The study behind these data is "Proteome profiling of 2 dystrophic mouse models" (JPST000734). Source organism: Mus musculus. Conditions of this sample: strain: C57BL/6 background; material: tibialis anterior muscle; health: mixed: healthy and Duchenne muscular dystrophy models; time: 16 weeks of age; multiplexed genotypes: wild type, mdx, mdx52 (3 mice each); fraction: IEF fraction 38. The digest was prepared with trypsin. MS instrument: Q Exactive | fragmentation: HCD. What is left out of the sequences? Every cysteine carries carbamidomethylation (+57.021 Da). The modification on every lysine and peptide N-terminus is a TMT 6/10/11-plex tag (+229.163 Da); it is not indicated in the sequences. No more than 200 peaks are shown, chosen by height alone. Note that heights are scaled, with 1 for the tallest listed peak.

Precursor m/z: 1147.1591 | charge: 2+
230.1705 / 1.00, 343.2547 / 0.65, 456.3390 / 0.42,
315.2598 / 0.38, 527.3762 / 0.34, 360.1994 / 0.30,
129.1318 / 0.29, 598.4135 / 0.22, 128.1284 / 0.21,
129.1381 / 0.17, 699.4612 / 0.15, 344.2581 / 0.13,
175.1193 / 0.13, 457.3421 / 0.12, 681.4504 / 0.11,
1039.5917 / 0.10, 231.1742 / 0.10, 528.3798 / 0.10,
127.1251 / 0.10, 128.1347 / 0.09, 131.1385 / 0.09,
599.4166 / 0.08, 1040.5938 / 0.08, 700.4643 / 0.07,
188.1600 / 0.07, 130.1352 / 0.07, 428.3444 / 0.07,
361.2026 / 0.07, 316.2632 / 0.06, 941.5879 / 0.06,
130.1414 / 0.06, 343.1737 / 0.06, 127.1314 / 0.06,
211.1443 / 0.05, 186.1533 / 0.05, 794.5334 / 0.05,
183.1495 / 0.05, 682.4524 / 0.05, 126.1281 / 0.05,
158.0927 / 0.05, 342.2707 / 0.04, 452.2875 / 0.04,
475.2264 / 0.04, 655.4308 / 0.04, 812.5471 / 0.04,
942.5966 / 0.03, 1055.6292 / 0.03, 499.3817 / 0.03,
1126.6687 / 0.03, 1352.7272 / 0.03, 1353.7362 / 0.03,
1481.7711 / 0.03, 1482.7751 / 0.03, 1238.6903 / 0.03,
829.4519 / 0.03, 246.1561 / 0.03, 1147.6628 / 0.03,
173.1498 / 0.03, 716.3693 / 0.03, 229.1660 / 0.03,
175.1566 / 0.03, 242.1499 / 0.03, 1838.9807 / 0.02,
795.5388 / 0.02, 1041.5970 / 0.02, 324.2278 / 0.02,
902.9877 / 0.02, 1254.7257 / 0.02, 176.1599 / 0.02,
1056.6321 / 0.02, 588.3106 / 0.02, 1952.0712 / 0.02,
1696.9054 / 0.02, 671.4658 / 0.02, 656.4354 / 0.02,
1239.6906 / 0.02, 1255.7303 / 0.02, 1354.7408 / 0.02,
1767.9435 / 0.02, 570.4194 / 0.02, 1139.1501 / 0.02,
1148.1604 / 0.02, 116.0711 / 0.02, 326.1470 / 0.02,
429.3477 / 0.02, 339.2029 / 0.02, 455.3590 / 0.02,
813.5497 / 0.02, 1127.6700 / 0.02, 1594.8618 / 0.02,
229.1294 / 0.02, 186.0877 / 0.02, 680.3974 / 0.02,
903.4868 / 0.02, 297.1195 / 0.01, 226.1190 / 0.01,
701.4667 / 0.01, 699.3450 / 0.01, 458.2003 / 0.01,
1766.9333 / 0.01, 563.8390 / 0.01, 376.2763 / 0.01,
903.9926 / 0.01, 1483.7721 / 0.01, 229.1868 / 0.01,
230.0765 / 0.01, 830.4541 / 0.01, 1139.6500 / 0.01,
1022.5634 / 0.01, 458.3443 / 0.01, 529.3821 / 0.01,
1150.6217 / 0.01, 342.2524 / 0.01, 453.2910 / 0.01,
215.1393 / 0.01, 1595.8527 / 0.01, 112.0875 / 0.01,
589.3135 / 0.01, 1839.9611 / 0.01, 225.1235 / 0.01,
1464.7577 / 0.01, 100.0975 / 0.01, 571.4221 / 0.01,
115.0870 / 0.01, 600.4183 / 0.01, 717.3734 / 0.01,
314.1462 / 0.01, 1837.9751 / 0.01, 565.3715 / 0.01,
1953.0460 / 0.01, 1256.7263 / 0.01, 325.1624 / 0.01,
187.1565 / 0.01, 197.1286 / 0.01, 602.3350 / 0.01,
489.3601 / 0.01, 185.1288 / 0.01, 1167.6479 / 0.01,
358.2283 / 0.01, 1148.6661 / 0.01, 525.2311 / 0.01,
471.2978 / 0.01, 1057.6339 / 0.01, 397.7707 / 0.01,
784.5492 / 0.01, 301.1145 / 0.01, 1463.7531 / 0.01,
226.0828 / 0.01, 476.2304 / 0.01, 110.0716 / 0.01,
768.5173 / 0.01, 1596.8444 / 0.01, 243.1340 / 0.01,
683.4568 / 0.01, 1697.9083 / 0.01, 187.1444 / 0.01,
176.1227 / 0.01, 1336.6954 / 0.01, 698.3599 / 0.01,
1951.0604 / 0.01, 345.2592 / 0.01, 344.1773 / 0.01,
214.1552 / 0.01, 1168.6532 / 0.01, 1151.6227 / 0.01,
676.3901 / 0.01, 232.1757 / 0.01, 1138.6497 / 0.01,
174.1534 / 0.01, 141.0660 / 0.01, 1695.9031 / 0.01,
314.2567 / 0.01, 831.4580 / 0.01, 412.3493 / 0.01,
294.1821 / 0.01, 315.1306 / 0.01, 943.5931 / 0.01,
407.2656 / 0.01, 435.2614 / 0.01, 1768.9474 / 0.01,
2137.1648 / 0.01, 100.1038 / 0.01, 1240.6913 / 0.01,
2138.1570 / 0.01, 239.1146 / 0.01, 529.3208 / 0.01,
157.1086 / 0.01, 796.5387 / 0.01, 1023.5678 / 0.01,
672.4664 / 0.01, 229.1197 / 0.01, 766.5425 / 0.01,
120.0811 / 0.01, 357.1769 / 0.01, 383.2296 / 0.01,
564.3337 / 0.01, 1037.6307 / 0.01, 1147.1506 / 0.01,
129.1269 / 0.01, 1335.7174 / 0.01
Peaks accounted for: 175.1193 = y1 +R, 246.1561 = y2 +A, 360.1994 = y3 +N, 475.2264 = y4 +D, 588.3106 = y5 +I, 716.3693 = y6 +Q, 829.4519 = y7 +L, 1039.5917 = y9 +PI, 1167.6479 = y10 +Q, 1238.6903 = y11 +A, 1352.7272 = y12 +N, 1481.7711 = y13 +E, 1594.8618 = y14 +I, 1695.9031 = y15 +T, 1766.9333 = y16 +A, 1837.9751 = y17 +A, 1951.0604 = y18 +I, 343.2547 = b1 +I, 456.3390 = b2 +I, 527.3762 = b3 +A, 598.4135 = b4 +A, 699.4612 = b5 +T, 812.5471 = b6 +I, 941.5879 = b7 +E, 1055.6292 = b8 +N, 1126.6687 = b9 +A, 1254.7257 = b10 +Q, 157.1086 = y1-H2O, 158.0927 = y1-NH3, 229.1294 = y2-NH3, 343.1737 = y3-NH3, 458.2003 = y4-NH3, 698.3599 = y6-H2O, 699.3450 = y6-NH3, 1022.5634 = y9-NH3, 1150.6217 = y10-NH3, 1463.7531 = y13-H2O, 1464.7577 = y13-NH3, 681.4504 = b5-H2O, 794.5334 = b6-H2O, 315.2598 = a1, 428.3444 = a2, 499.3817 = a3, 570.4194 = a4, 671.4658 = a5, 784.5492 = a6, 1138.6497 = precursor-NH3^2, 183.1495 = int PI-CO, 185.1288 = int IA, 186.0877 = int NA, 187.1444 = int TI-CO, 197.1286 = int TI-H2O, 211.1443 = int PI, 214.1552 = int LQ-CO, 215.1393 = int TI, 225.1235 = int IE-H2O, 226.1190 = int QP, 229.1197 = int ID, 230.0765 = int DN, 242.1499 = int LQ, 243.1340 = int IE, 297.1195 = int ENA-H2O, 301.1145 = int DNA, 314.1462 = int NAQ, 315.1306 = int ENA, 324.2278 = int PIL, 339.2029 = int QPI, 357.1769 = int IEN, 452.2875 = int QPIL, 565.3715 = int PILQI, 680.3974 = int PILQID, 112.0875 = Imm-R-NH3, 230.1705 = whole tag, 126.1281 = tag reporter, 127.1251 = tag reporter, 127.1314 = tag reporter, 128.1284 = tag reporter, 128.1347 = tag reporter, 129.1269 = tag reporter, 129.1318 = tag reporter, 129.1381 = tag reporter, 130.1352 = tag reporter, 130.1414 = tag reporter, 131.1385 = tag reporter, 176.1227 = y1 iso1, 231.1742 = whole tag iso1, 232.1757 = whole tag iso2, 316.2632 = a1 iso1, 344.1773 = y3-NH3 iso1, 344.2581 = b1 iso1, 345.2592 = b1 iso2, 361.2026 = y3 iso1, 429.3477 = a2 iso1, 453.2910 = int QPIL iso1, 457.3421 = b2 iso1, 458.3443 = b2 iso2, 476.2304 = y4 iso1, 528.3798 = b3 iso1, 529.3821 = b3 iso2, 571.4221 = a4 iso1, 589.3135 = y5 iso1, 599.4166 = b4 iso1, 600.4183 = b4 iso2, 672.4664 = a5 iso1, 682.4524 = b5-H2O iso1, 683.4568 = b5-H2O iso2, 700.4643 = b5 iso1, 701.4667 = b5 iso2, 717.3734 = y6 iso1, 795.5388 = b6-H2O iso1, 796.5387 = b6-H2O iso2, 813.5497 = b6 iso1, 830.4541 = y7 iso1, 831.4580 = y7 iso2, 942.5966 = b7 iso1, 943.5931 = b7 iso2, 1023.5678 = y9-NH3 iso1, 1040.5938 = y9 iso1, 1041.5970 = y9 iso2, 1056.6321 = b8 iso1, 1057.6339 = b8 iso2, 1127.6700 = b9 iso1, 1151.6227 = y10-NH3 iso1, 1168.6532 = y10 iso1, 1239.6906 = y11 iso1, 1240.6913 = y11 iso2, 1255.7303 = b10 iso1, 1256.7263 = b10 iso2, 1353.7362 = y12 iso1, 1354.7408 = y12 iso2, 1482.7751 = y13 iso1, 1483.7721 = y13 iso2, 1595.8527 = y14 iso1, 1596.8444 = y14 iso2, 1767.9435 = y16 iso1, 1768.9474 = y16 iso2
Candidate sequences:
1. IIAATIENAQPILQIDNAR | secure
Chemical formula: C98[13C]4H174N27[15N]O31
Calculated monoisotopic mass: 2292.3004 Da
Mass error: +1.4 ppm
Share of listed intensity explained: 89%
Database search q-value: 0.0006
Source protein: Keratin, type I cytoskeletal 16 (KRT16, P08779)
Species: Homo sapiens
Neutral mass: 2292.304 Da